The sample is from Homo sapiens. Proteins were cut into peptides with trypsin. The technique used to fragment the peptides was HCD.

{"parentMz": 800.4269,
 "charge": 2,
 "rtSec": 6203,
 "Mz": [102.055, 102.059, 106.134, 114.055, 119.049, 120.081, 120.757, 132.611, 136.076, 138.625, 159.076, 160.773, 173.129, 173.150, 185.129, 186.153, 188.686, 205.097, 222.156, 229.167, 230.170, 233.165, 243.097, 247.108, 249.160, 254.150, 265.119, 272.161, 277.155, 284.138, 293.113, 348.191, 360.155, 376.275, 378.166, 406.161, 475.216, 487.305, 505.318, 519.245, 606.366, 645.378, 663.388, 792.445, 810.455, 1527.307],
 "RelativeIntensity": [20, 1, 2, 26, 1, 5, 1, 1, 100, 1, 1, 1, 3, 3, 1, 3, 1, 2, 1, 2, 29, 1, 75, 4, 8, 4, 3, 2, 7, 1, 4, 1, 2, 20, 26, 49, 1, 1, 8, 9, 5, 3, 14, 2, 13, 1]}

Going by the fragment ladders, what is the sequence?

Since the precursor at m/z 800.4269 has charge 2+, its neutral mass is 1598.839 Da.

For the y series, read from the C-terminus and start from water plus a proton (19.018):
y1 376.275: +357.257 = K(+229.16)
y2 505.318: +129.043 = E
y3 606.366: +101.048 = T
y4 663.388: +57.022 = G
y5 810.455: +147.067 = F
What remains between the final y ion and the whole peptide (MH+)? 789.39 = unidentified residues

Reading from the N-terminal end, the b series starts at a proton (1.007):
b1 114.055: +113.048 = A with the terminal +42.01
b2 243.097: +129.042 = E
b3 406.161: +163.064 = Y
b4 519.245: +113.084 = L/I

Given the precursor mass, the b ion at 519.245 and the y ion at 810.455 break bonds that are 271.15 apart: unidentified residues

What the steps support is [Acetyl]-AEYL[271.15 Da]FGTEK[TMT6plex]; they leave the rest open. L is written for L/I.

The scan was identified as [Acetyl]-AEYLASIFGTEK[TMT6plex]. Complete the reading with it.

ASI accounts for the 271.15 gap (calc. 271.153).
Whole peptide: calculated 1598.839 Da, measured 1598.839.

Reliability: 99%
What each peak is:
Y immonium 136.076
b2+ 243.097
b3+ 406.161
cleaved tag 230.170
a3+ 378.166
b1+ 114.055
E immonium 102.055
y1+ 376.275
y4+ 663.388
y5+ 810.455
b4+ 519.245
int(YL-CO) 249.160
y2+ 505.318
int(YL) 277.155
y3+ 606.366
F immonium 120.081
int(LAS-H2O) 254.150
int(EY) 293.113
int(EY-CO) 265.119
y4-H2O+ 645.378
y5-H2O+ 792.445
int(LAS) 272.161
int(FG) 205.097
int(AS) 159.076
int(YLA) 348.191
y2-H2O+ 487.305
int(LA) 185.129